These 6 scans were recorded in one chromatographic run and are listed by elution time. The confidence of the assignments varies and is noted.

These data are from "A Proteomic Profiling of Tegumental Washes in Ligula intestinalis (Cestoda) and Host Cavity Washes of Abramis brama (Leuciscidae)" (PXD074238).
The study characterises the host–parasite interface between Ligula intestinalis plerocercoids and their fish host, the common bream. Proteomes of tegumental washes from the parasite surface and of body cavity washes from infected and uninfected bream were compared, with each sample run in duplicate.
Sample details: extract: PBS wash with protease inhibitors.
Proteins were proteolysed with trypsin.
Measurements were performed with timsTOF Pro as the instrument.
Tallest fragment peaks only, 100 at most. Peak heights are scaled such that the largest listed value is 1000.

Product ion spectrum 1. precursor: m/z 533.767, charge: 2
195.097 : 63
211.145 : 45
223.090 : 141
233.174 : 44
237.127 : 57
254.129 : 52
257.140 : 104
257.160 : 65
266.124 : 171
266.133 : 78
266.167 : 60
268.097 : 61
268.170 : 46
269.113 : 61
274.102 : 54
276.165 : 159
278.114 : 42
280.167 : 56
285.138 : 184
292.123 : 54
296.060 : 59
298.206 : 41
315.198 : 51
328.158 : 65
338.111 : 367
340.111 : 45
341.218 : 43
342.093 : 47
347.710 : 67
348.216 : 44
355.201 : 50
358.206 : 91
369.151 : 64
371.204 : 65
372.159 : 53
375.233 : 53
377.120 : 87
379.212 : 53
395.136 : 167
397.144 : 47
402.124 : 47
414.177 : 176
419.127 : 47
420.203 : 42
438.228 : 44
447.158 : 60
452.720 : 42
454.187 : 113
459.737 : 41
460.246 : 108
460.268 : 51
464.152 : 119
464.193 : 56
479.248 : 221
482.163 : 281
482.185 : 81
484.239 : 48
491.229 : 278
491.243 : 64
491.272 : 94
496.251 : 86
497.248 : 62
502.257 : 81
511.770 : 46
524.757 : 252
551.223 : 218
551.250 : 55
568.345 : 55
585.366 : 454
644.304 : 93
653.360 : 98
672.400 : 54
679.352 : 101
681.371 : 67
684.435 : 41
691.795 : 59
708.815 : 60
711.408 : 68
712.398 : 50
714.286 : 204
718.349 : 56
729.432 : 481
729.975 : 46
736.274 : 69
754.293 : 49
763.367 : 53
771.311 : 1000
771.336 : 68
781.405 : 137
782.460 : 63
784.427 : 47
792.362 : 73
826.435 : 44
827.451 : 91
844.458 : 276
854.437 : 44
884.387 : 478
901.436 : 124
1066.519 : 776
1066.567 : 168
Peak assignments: 276.165: y2 +TR; 375.233: y3 +V; 585.366: y5 +PL; 672.400: y6 +S; 729.432: y7 +G; 844.458: y8 +D; 338.111: b3 +(+27.99)-GHD; 395.136: b4 +G; 482.163: b5 +S; 358.206: y3-NH3; 568.345: y5-NH3; 711.408: y7-H2O; 712.398: y7-NH3; 826.435: y8-H2O; 377.120: b4-H2O; 464.152: b5-H2O; 524.757: parent-H2O^2+; 397.144: internal-HDGS
Ranked matches:
1. (+27.99)-GHDGSPLVTR (confidence 90%)
Modifications: formylation on the N-terminus
Share of listed intensity explained: 27%

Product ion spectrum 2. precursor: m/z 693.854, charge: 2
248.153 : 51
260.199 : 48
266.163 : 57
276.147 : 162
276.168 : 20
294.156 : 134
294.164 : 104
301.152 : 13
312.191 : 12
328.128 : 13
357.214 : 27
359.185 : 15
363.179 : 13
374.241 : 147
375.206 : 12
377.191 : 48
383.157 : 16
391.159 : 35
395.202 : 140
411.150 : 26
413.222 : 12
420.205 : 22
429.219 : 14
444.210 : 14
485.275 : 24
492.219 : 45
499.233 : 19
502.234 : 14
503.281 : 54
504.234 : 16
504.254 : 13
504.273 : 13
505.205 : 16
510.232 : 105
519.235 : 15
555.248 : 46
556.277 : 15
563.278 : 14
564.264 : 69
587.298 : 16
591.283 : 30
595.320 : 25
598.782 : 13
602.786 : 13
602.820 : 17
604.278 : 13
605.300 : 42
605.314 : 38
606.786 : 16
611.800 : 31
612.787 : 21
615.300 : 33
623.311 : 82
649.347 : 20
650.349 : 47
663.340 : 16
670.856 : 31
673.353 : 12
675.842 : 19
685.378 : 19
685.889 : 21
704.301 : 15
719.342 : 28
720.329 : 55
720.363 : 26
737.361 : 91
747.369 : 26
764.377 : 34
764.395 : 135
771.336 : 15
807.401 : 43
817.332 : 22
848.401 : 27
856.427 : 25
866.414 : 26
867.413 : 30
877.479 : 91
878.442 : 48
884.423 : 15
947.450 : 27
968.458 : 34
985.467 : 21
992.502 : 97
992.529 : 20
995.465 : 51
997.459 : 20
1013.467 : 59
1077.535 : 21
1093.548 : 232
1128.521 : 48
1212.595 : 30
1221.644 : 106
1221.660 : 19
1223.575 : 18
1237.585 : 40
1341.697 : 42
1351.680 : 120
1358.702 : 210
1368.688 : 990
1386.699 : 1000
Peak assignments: 260.199: y2 +LK; 374.241: y3 +N; 503.281: y4 +E; 650.349: y5 +F; 764.395: y6 +N; 877.479: y7 +L; 992.502: y8 +D; 1093.548: y9 +T; 1221.644: y10 +K; 294.156: b2 +(+27.99)-HK; 395.202: b3 +T; 510.232: b4 +D; 623.311: b5 +L; 737.361: b6 +N; 884.423: b7 +F; 1013.467: b8 +E; 564.264: b9^2+ +N; 357.214: y3-NH3; 485.275: y4-H2O; 747.369: y6-NH3; 602.820: y10-NH3^2+; 276.147: b2-H2O; 377.191: b3-H2O; 492.219: b4-H2O; 605.300: b5-H2O; 719.342: b6-H2O; 720.329: b6-NH3; 866.414: b7-H2O; 995.465: b8-H2O; 555.248: b9-H2O^2+; 1223.575: b10-NH3; 611.800: b10-H2O^2+; 266.163: a2; 595.320: a5; 856.427: a7; 985.467: a8; 1386.699: parent; 391.159: internal-NFE; 444.210: internal-TDLN; 505.205: internal-NFEN
Ranked matches:
1. (+27.99)-HKTDLNFENLK (confidence 90%)
Modifications: formylation on the N-terminus
Share of listed intensity explained: 57%

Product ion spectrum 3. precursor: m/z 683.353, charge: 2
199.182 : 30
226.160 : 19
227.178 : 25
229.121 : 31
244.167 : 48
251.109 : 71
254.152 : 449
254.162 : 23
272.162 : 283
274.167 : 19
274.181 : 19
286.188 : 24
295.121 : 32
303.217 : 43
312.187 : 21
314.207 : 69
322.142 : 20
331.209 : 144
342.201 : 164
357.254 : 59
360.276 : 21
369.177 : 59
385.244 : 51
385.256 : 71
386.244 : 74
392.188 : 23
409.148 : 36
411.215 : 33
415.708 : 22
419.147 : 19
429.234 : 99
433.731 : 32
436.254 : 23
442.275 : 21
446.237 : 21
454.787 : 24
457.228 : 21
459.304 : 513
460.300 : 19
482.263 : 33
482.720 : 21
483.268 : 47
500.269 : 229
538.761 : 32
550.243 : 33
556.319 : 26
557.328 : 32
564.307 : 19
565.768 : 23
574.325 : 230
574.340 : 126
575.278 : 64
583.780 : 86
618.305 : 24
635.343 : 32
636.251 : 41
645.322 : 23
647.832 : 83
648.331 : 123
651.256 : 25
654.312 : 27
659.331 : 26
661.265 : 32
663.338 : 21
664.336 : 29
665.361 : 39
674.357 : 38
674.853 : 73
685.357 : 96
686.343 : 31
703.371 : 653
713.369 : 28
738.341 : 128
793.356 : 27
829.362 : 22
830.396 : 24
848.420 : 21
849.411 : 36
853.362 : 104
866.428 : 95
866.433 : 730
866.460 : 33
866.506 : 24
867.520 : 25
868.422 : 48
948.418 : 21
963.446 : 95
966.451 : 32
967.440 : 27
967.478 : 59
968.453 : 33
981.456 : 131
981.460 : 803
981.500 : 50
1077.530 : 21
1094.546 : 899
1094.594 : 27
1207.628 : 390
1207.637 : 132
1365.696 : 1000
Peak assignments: 303.217: y2 +RK; 459.304: y4 +GV; 574.325: y5 +D; 703.371: y6 +T(+27.99); 866.433: y7 +Y; 981.460: y8 +D; 1094.546: y9 +L; 1207.628: y10 +I; 647.832: y11^2+ +S; 272.162: b3 +ASI; 385.244: b4 +L; 500.269: b5 +D; 663.338: b6 +Y; 286.188: y2-NH3; 385.256: y3-NH3; 442.275: y4-NH3; 556.319: y5-H2O; 685.357: y6-H2O; 686.343: y6-NH3; 848.420: y7-H2O; 849.411: y7-NH3; 963.446: y8-H2O; 482.720: y8-NH3^2+; 1077.530: y9-NH3; 538.761: y9-H2O^2+; 254.152: b3-H2O; 482.263: b5-H2O; 645.322: b6-H2O; 244.167: a3; 674.357: parent-H2O^2+; 1365.696: parent; 314.207: internal-SIL; 342.201: internal-ILD; 429.234: internal-SILD; 648.331: y11^2+ isotope
Ranked matches:
1. ASILDYT(+27.99)DGVRK (confidence 90%)
Modifications: formylation on T7
Share of listed intensity explained: 73%

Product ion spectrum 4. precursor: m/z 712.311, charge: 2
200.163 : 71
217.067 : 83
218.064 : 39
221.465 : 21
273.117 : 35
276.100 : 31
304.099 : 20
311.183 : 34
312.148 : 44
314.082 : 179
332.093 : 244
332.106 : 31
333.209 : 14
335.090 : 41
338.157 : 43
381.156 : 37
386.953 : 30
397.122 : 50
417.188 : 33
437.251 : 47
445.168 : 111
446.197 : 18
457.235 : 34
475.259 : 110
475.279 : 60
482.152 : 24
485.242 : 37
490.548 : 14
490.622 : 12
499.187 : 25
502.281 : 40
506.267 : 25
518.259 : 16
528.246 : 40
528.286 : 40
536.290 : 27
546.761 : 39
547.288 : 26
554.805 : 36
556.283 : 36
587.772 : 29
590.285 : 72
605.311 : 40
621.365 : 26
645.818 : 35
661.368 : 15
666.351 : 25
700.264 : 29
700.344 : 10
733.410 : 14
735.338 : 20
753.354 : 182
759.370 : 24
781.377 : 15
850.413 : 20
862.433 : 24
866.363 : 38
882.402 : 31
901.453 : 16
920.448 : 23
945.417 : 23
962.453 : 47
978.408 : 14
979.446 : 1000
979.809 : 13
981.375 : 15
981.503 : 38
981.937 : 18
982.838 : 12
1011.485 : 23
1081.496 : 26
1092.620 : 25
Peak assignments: 475.259: y4; 590.285: y5 +D; 753.354: y6 +Y; 882.402: y7 +E; 979.446: y8 +P; 546.761: y9^2+ +I; 217.067: b2 +(+27.99)-GM; 332.093: b3 +D; 445.168: b4 +I; 273.117: y2-NH3; 735.338: y6-H2O; 314.082: b3-H2O; 304.099: a3
Ranked matches:
1. (+27.99)-GMDIPEYDGKDR (confidence 70%)
2. something unlisted (confidence 30%)

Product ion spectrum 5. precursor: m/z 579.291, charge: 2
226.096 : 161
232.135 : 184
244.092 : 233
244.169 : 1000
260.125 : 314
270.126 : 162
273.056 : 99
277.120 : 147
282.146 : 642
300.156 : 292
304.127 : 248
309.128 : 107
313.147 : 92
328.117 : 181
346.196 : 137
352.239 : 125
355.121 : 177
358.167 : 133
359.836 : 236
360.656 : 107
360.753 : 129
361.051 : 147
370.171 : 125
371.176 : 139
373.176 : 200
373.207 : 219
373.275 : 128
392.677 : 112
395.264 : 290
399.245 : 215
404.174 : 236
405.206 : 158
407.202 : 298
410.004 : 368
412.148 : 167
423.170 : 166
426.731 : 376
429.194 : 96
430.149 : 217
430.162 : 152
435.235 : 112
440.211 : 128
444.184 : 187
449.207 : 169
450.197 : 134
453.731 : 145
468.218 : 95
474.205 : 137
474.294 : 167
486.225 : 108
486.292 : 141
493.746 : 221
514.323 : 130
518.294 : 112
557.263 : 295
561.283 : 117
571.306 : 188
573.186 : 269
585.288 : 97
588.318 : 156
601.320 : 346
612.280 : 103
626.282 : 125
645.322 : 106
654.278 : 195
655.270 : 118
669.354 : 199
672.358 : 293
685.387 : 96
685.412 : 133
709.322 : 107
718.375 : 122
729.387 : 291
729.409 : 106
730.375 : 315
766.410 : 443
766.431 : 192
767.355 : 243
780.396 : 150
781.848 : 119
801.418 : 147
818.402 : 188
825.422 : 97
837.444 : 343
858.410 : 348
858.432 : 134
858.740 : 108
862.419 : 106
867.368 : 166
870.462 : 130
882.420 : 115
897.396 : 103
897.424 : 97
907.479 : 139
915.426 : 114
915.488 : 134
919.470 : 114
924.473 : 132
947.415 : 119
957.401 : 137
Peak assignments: 244.169: y2 +PK; 373.207: y3 +E; 486.292: y4 +L; 601.320: y5 +D; 672.358: y6 +A; 729.387: y7 +G; 858.410: y8 +E; 915.426: y9 +G; 300.156: b3 +(+27.99)-ITG; 429.194: b4 +E; 486.225: b5 +G; 557.263: b6 +A; 897.424: y9-H2O; 282.146: b3-H2O; 468.218: b5-H2O; 654.278: b7-H2O; 767.355: b8-H2O; 244.092: internal-GEG
Ranked matches:
1. (+27.99)-ITGEGADLEPK (confidence 90%)
Modifications: formylation on the N-terminus
Share of listed intensity explained: 27%

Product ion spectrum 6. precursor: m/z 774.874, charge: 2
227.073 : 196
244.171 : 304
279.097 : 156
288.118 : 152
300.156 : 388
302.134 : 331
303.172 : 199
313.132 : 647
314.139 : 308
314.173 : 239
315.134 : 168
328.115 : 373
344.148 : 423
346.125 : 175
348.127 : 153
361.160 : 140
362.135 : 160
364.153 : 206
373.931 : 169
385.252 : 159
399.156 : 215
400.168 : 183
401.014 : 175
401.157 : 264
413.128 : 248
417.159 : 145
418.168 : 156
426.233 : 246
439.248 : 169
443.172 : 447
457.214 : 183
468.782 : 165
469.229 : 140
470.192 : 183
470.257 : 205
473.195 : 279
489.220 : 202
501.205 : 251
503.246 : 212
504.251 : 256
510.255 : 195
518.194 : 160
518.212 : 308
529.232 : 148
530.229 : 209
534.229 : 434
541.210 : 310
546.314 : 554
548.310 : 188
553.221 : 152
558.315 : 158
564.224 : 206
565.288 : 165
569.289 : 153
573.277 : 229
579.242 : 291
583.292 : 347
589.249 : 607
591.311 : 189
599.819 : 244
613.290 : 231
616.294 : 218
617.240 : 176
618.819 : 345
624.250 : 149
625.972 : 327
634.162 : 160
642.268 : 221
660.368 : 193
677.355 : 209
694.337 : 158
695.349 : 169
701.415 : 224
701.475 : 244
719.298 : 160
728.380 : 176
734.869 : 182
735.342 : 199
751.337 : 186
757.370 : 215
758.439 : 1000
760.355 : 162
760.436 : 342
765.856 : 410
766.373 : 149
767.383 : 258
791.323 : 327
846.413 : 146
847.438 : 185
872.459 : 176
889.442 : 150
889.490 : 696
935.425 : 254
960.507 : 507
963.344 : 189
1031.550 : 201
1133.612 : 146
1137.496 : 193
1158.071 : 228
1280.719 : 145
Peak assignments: 701.415: y6; 758.439: y7 +G; 889.490: y8 +M; 960.507: y9 +A; 1031.550: y10 +A; 288.118: b3 +SAE; 417.159: b4 +D(+14.02); 518.212: b5 +T; 589.249: b6 +A; 791.323: b8 +AM; 872.459: y8-NH3; 399.156: b4-H2O; 642.268: b7-H2O; 766.373: parent-NH3^2+; 302.134: internal-D(+14.02)TA
Ranked matches:
1. SAED(+14.02)TAAMGDVVQLK (confidence 50%)
2. SAE(+14.02)DTAAMGDVVQLK (confidence 35%)
Positional isomers that this scan does not fully resolve.